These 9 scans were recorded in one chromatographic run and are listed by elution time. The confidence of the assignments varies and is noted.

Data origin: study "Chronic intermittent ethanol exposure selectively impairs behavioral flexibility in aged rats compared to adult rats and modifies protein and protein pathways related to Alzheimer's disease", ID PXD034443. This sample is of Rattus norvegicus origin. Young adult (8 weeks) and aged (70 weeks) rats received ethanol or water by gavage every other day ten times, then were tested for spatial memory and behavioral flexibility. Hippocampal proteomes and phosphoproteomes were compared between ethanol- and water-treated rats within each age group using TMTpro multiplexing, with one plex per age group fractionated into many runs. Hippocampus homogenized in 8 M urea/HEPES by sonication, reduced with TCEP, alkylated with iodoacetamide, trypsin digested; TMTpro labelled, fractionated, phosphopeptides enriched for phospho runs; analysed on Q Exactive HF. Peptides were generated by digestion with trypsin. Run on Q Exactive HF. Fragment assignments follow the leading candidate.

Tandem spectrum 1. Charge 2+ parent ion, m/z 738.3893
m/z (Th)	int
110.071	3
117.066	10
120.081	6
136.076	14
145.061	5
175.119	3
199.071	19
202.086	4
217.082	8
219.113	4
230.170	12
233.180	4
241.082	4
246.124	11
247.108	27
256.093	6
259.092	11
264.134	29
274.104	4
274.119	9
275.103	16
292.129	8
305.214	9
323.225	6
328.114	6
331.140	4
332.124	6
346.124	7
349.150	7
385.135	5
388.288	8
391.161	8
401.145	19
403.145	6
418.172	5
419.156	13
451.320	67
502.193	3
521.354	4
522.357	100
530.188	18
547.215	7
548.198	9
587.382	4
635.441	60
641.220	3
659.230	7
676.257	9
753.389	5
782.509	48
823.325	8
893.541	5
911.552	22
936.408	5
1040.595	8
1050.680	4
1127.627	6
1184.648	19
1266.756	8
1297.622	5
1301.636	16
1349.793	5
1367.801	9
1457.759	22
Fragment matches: 451.32 [y1+], 522.36 [y2+], 635.44 [y3+], 782.51 [y4+], 911.55 [y5+], 1040.60 [y6+], 1127.63 [y7+], 1184.65 [y8+], 292.13 [b2+], 349.15 [b3+], 893.54 [y5-H2O+], 274.12 [b2-H2O+], 275.10 [b2-NH3+], 331.14 [b3-H2O+], 332.12 [b3-NH3+], 418.17 [b4-H2O+], 419.16 [b4-NH3+], 547.22 [b5-H2O+], 548.20 [b5-NH3+], 676.26 [b6-H2O+], 823.33 [b7-H2O+], 936.41 [b8-H2O+], 264.13 [a2+], 117.07 [internal-GS-CO], 145.06 [internal-GS], 199.07 [internal-SE-H2O], 217.08 [internal-SE], 241.08 [internal-EE-H2O], 256.09 [internal-GSE-H2O], 259.09 [internal-EE], 274.10 [internal-GSE], 328.11 [internal-SEE-H2O], 346.12 [internal-SEE], 403.15 [internal-GSEE], 120.08 [F immonium], 136.08 [Y immonium], 305.21 [whole tag]
Ranked matches:
#1 QYGSEEFLAK(tmtpro) (secure)
Share of listed intensity explained: 72% | Protein's organism: Rattus norvegicus

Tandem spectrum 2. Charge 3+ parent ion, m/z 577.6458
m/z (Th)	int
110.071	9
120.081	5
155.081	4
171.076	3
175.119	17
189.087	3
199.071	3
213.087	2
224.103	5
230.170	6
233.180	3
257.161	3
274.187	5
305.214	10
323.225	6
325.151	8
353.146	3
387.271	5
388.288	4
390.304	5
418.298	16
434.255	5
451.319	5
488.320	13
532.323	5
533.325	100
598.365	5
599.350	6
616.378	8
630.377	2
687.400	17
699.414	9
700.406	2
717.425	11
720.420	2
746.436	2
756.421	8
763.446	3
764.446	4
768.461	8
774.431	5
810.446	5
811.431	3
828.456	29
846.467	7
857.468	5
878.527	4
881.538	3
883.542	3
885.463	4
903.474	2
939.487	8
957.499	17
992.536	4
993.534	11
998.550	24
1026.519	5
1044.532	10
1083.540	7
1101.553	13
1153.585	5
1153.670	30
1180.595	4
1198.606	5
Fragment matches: none
Ranked matches: no confident match

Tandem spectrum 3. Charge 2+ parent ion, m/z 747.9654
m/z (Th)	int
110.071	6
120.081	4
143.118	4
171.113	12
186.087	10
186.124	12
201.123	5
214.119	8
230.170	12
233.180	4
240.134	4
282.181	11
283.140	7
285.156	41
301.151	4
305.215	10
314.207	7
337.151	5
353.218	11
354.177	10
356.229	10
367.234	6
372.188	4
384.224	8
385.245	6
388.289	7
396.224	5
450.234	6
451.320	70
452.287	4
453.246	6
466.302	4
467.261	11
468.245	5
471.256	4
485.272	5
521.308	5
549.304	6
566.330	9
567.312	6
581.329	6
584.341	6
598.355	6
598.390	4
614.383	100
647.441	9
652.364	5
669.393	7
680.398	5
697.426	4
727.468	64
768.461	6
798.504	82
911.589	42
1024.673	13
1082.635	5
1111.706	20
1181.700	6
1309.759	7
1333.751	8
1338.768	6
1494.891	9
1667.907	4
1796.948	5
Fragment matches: 451.32 [y1+], 614.38 [y2+], 727.47 [y3+], 798.50 [y4+], 911.59 [y5+], 1024.67 [y6+], 1111.71 [y7+], 171.11 [b2+], 285.16 [b3+], 384.22 [b4+], 471.26 [b5+], 584.34 [b6+], 697.43 [b7+], 768.46 [b8+], 453.25 [b5-H2O+], 566.33 [b6-H2O+], 567.31 [b6-NH3+], 680.40 [b7-NH3+], 143.12 [a2+], 356.23 [a4+], 186.09 [internal-AN], 186.12 [internal-NV-CO], 201.12 [internal-SL], 214.12 [internal-NV], 283.14 [internal-NVS-H2O], 301.15 [internal-NVS], 314.21 [internal-SLL], 372.19 [internal-ANVS], 385.25 [internal-SLLA], 305.22 [whole tag]
Ranked matches:
#1 VANVSLLALYK(tmtpro) (secure)
Share of listed intensity explained: 73%

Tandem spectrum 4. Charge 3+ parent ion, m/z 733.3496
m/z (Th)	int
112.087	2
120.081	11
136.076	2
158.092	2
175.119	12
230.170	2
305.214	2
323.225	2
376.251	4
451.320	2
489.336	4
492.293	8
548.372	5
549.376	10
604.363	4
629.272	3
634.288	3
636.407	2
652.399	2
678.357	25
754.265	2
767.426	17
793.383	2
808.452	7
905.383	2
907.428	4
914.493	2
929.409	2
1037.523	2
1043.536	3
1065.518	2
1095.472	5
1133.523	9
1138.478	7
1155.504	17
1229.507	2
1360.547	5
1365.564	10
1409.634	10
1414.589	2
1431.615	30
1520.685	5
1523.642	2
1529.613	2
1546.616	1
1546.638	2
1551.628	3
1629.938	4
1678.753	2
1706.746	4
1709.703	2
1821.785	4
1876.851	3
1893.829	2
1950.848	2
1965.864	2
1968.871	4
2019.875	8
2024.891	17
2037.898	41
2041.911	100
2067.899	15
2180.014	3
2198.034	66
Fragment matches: 175.12 [y1+], 492.29 [y4+], 678.36 [y6+], 793.38 [y7+], 907.43 [y8+], 1155.50 [y10+], 1431.62 [y12+], 1546.64 [y13+], 1709.70 [y14+], 376.25 [b1+], 489.34 [b2+], 652.40 [b3+], 767.43 [b4+], 914.49 [b5+], 1043.54 [b6+], 1520.69 [b10+], 1706.75 [b12+], 1876.85 [b14+], 158.09 [y1-NH3+], 1138.48 [y10-NH3+], 1414.59 [y12-NH3+], 1529.61 [y13-NH3+], 1678.75 [a12+], 2198.03 [p+], 112.09 [R-NH3 immonium], 120.08 [F immonium], 136.08 [Y immonium], 305.21 [whole tag]
Ranked matches:
#1 (tmtpro)-ALYDFEPENDGELGFR with a sodium ion in place of a proton (+21.982 Da); the site is not settled (probable)
Protein's organism: Rattus norvegicus

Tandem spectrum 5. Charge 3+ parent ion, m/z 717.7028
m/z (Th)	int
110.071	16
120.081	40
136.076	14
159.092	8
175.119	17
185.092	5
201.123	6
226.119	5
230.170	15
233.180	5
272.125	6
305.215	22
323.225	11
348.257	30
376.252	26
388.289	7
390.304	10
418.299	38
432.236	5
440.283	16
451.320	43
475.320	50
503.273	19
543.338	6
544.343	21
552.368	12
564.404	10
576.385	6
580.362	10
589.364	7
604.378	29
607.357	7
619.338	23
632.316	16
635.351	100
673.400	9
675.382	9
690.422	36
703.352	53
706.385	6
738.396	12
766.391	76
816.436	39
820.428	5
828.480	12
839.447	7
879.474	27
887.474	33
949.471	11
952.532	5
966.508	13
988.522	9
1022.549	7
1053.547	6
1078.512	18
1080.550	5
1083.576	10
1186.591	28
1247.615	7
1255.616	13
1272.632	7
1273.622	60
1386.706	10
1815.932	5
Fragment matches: 175.12 [y1+], 432.24 [y3+], 503.27 [y4+], 632.32 [y5+], 703.35 [y6+], 816.44 [y7+], 887.47 [y8+], 988.52 [y9+], 1272.63 [y12+], 376.25 [b1+], 475.32 [b2+], 635.35 [b3+], 766.39 [b4+], 879.47 [b5+], 966.51 [b6+], 1080.55 [b7+], 1053.55 [y10-H2O+], 1255.62 [y12-NH3+], 1247.62 [b9-NH3+], 348.26 [a1+], 607.36 [a3+], 738.40 [a4+], 185.09 [internal-T(-h2o)T], 201.12 [internal-LS], 272.13 [internal-AEA], 159.09 [W immonium], 305.22 [whole tag]
Ranked matches:
#1 (tmtpro)-AVC(cam)MLSNT(-h2o)TAIAEAWAR (probable)
Share of listed intensity explained: 51%

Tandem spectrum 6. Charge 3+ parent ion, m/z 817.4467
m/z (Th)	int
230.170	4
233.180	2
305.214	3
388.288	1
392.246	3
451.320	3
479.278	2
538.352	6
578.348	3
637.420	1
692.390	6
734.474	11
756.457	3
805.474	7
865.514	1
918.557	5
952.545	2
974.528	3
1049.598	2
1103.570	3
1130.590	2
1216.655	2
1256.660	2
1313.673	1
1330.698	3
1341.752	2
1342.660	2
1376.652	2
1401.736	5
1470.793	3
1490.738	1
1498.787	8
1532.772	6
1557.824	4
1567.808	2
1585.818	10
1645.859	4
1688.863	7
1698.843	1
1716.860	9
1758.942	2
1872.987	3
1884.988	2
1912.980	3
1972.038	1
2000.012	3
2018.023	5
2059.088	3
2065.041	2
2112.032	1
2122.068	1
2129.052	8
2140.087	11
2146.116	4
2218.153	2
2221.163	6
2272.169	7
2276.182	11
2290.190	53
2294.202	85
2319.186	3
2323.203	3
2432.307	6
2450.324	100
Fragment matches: 451.32 [y1+], 538.35 [y2+], 637.42 [y3+], 734.47 [y4+], 865.51 [y5+], 952.55 [y6+], 1103.57 [y7+], 1216.66 [y8+], 1330.70 [y9+], 1401.74 [y10+], 1532.77 [y11+], 1645.86 [y12+], 1758.94 [y13+], 1872.99 [y14+], 1972.04 [y15+], 2059.09 [y16+], 392.25 [b1+], 479.28 [b2+], 578.35 [b3+], 692.39 [b4+], 805.47 [b5+], 918.56 [b6+], 1049.60 [b7+], 1498.79 [b11+], 1585.82 [b12+], 1716.86 [b13+], 1912.98 [b15+], 2000.01 [b16+], 1313.67 [y9-NH3+], 1567.81 [b12-H2O+], 1698.84 [b13-H2O+], 1470.79 [a11+], 1557.82 [a12+], 1688.86 [a13+], 1884.99 [a15+], 2450.32 [p+], 305.21 [whole tag]
Ranked matches:
#1 (tmtpro)-SSVNLLMANLESMPVSK(tmtpro) plus a sodium ion in place of a proton (+21.982 Da), site not determined (probable)
Protein's organism: Rattus norvegicus

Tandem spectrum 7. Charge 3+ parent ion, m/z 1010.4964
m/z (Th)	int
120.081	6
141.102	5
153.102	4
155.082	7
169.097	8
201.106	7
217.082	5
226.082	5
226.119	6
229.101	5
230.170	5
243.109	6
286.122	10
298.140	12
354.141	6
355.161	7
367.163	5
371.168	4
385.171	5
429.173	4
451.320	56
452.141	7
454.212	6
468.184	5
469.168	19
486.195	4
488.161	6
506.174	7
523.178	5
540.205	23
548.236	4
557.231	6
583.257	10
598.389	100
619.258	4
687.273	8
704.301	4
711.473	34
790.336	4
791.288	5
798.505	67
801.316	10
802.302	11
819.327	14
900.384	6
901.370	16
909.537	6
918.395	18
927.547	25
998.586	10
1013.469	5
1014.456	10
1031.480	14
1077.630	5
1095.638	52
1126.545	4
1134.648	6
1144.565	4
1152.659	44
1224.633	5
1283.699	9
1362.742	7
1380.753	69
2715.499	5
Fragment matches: 451.32 [y1+], 598.39 [y2+], 711.47 [y3+], 798.51 [y4+], 927.55 [y5+], 998.59 [y6+], 1095.64 [y7+], 1152.66 [y8+], 1283.70 [y9+], 1380.75 [y10+], 243.11 [b2+], 371.17 [b3+], 486.20 [b4+], 557.23 [b5+], 704.30 [b6+], 819.33 [b7+], 918.40 [b8+], 1031.48 [b9+], 1144.57 [b10+], 909.54 [y5-H2O+], 1077.63 [y7-H2O+], 1134.65 [y8-H2O+], 1362.74 [y10-H2O+], 226.08 [b2-NH3+], 354.14 [b3-NH3+], 468.18 [b4-H2O+], 469.17 [b4-NH3+], 540.21 [b5-NH3+], 687.27 [b6-NH3+], 801.32 [b7-H2O+], 802.30 [b7-NH3+], 900.38 [b8-H2O+], 901.37 [b8-NH3+], 1013.47 [b9-H2O+], 1014.46 [b9-NH3+], 1126.55 [b10-H2O+], 141.10 [internal-PA-CO], 155.08 [internal-GP], 169.10 [internal-PA], 201.11 [internal-PM-CO], 217.08 [internal-TD], 226.12 [internal-GPA], 229.10 [internal-PM], 286.12 [internal-PMG], 298.14 [internal-PAE], 355.16 [internal-GPAE], 385.17 [internal-PAES], 429.17 [internal-NQDA], 454.21 [internal-PMGPA], 583.26 [internal-PMGPAE], 120.08 [F immonium]
Ranked matches:
#1 QNQDAFDVIITDSSDPMGPAESLFK(tmtpro) (secure)
Share of listed intensity explained: 92%

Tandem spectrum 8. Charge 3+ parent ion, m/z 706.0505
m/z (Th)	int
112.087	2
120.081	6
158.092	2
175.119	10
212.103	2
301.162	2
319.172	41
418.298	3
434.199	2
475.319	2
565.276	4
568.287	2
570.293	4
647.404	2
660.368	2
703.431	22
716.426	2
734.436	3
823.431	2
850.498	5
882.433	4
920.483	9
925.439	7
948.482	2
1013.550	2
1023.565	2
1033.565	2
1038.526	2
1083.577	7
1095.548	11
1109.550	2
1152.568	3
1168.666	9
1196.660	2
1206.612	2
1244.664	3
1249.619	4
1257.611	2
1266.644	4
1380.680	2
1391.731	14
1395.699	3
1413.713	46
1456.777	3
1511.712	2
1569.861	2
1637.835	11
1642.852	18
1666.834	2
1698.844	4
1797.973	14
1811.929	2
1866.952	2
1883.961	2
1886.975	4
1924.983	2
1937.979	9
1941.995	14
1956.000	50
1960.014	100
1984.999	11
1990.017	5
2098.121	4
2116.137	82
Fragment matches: none
Ranked matches: unassigned

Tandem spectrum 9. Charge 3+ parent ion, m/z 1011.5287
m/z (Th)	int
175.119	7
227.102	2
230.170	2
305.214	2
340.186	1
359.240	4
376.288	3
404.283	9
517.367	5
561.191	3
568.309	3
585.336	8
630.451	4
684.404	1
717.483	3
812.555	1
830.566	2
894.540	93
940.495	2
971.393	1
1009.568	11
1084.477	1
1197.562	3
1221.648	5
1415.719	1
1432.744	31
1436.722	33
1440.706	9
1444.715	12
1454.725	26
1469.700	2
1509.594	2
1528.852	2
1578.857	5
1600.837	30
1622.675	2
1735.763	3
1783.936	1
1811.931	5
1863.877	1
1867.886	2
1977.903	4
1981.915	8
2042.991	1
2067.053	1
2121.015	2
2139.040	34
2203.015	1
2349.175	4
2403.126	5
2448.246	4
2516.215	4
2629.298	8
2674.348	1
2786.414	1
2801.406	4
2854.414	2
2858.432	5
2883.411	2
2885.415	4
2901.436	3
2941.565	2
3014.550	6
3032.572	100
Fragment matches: 175.12 [y1+], 359.24 [y3+], 585.34 [y5+], 684.40 [y6+], 894.54 [y8+], 1009.57 [y9+], 1221.65 [y11+], 1432.74 [y13+], 2042.99 [y18+], 2203.02 [y19+], 2403.13 [y21+], 2516.22 [y22+], 2629.30 [y23+], 404.28 [b1+], 517.37 [b2+], 630.45 [b3+], 717.48 [b4+], 830.57 [b5+], 1600.84 [b11+], 1811.93 [b13+], 2139.04 [b16+], 2349.18 [b18+], 2448.25 [b19+], 2674.35 [b21+], 568.31 [y5-NH3+], 1415.72 [y13-NH3+], 812.56 [b5-H2O+], 2121.02 [b16-H2O+], 376.29 [a1+], 1783.94 [a13+], 3032.57 [p+], 227.10 [internal-PE], 340.19 [internal-PEI], 305.21 [whole tag]
Ranked matches:
#1 (tmtpro)-VLLSIC(cam)SLLC(cam)DPNPDDPLVPEIAR with a sodium ion in place of a proton (+21.982 Da); the site is not settled (probable)